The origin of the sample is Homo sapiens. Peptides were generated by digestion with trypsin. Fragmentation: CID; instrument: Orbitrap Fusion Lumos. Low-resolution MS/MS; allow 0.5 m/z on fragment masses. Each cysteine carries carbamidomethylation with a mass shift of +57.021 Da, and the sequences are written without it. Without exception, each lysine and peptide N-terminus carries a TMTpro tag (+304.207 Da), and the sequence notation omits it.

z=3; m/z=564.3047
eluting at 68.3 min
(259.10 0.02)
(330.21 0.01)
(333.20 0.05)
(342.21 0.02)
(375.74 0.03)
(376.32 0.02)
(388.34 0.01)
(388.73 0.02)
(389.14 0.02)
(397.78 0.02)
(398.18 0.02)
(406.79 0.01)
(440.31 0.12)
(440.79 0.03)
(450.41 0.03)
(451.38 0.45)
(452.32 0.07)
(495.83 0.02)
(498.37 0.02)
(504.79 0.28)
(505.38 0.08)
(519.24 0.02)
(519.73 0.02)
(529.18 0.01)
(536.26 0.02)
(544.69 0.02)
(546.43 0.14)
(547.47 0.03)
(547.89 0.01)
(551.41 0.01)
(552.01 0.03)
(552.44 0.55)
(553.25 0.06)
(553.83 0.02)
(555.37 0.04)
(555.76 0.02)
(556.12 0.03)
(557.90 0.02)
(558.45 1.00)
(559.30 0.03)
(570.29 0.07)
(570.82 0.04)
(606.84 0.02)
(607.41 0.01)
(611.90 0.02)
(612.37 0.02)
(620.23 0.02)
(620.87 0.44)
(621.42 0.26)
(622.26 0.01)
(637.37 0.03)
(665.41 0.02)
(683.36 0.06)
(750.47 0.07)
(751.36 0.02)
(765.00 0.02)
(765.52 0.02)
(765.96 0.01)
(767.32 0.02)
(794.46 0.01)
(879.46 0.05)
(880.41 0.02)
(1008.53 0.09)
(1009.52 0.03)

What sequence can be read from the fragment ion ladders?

Precursor m/z 564.3047 at 3+ works out to 1689.892 Da neutral mass.

For the y series, read from the C-terminus and start from water plus a proton (19.018):
y1 451.38: +432.36 = K(+304.21)
y2 552.44: +101.06 = T
y3 683.36: +130.92 = M
Remainder from the last y ion to MH+: 1007.54 = an unread stretch

b ladder (N-terminus first), start = proton (1.007):
b? 637.37: +636.36 = an unread stretch
b? 750.47: +113.10 = L/I
b? 879.46: +128.99 = E
b? 1008.53: +129.07 = E
What remains between the final b ion and the whole peptide (MH+, less water)? 664.36 = an unread stretch

These steps get as far as (636.36 Da)LEEMTK, leaving the gaps open. L is written for L/I.

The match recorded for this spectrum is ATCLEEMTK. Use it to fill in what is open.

636.36 Da is [TMTpro]-ATC[Carbamidomethyl], whose residues add up to 636.323.
Total: 1689.893 Da calculated, 1689.892 Da from the precursor.

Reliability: very strong
Peak annotations: 342.21 [y3^2], 375.74 [b4^2], 397.78 [y4-H2O^2], 440.31 [b5^2], 451.38 [y1], 452.32 [y1+i], 504.79 [b6^2], 552.44 [y2], 553.25 [y2+i], 558.45 [parent-H2O^3], 570.29 [b7^2], 620.87 [b8^2], 637.37 [b3], 683.36 [y3], 750.47 [b4], 751.36 [b4+i], 879.46 [b5], 880.41 [b5+i], 1008.53 [b6], 1009.52 [b6+i]